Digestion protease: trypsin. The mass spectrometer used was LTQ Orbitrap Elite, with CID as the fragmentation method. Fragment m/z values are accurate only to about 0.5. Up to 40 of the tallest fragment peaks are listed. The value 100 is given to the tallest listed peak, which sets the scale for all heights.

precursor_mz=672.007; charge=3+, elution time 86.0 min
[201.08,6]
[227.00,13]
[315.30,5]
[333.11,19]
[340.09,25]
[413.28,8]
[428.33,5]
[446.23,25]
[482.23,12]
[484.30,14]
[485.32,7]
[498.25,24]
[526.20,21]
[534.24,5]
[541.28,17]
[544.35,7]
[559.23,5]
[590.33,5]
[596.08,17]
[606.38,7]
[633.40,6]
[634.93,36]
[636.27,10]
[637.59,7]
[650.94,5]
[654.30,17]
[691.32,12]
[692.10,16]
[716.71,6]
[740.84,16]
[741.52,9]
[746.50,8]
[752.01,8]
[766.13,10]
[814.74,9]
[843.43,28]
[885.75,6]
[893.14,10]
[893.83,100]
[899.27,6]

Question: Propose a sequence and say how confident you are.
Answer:
1. DITGFVLGGHGDDM[+15.9949]VPLVR | confident, 98%

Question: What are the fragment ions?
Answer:
484.30  y4
606.38  y11 2+
634.93  y12 2+
691.32  y13 2+
740.84  y14 2+
843.43  y16 2+
893.83  y17 2+
596.08  y17 3+
534.24  b5
633.40  b6
746.50  b7
766.13  b15 2+
201.08  a2
814.74  y15 2+ or b16 2+

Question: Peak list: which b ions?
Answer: b5, b6, b7 and b15.

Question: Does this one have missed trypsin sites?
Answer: Missed cleavages: none.

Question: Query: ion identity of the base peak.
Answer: m/z 893.83 is y17 2+: the last 17 residues (TGFVLGGHGDDMVPLVR), charge 2+.

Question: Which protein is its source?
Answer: Malate dehydrogenase (mdh, A0A7V9Z487), residues 171 to 189.